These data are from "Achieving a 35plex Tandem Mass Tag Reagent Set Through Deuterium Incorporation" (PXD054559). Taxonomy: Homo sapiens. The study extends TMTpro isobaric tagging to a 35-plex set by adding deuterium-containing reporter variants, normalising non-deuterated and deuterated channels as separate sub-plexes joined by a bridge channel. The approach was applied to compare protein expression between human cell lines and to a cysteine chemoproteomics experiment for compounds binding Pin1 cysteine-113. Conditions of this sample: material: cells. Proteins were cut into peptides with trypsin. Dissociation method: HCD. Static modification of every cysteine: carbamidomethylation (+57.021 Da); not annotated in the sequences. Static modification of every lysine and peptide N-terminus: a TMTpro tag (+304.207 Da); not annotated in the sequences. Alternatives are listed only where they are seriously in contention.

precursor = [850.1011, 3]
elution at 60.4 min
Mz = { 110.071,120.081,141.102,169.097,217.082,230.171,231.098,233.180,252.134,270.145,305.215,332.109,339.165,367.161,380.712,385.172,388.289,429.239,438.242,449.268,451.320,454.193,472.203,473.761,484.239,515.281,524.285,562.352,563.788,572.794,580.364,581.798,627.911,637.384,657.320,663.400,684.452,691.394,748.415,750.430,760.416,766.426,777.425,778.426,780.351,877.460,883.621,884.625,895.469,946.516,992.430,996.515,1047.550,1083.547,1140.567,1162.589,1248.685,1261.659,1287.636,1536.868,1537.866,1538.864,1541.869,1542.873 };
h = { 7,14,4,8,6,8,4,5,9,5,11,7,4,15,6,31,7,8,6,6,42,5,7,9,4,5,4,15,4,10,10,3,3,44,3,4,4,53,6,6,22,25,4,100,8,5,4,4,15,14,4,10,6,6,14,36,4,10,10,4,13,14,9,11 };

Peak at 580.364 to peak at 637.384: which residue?
The gap amounts to 57.020; the matching residue is glycine (G) at residue mass 57.021.

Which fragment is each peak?
451.320 is y1; 580.364 is y2; 637.384 is y3; 766.426 is y4; 895.469 is y5; 996.515 is y6; 1083.547 is y7; 1140.567 is y8; 1287.636 is y9; 449.268 is b2; 562.352 is b3; 691.394 is b4; 778.426 is b5; 946.516 is b7; 1162.589 is b9; 1261.659 is b10; 748.415 is y4-H2O; 877.460 is y5-H2O; 760.416 is b5-H2O; 663.400 is a4; 750.430 is a5; 141.102 is int. PA-CO; 169.097 is int. PA; 217.082 is int. ES; 231.098 is int. TE; 252.134 is int. PAT-H2O; 270.145 is int. PAT; 385.172 is int. ESPA; 484.239 is int. PATDV; 120.081 is imm. F; 305.215 is tag ion

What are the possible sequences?
GSLESPATDVFGSTEEGEK
Confidence in the match: 99%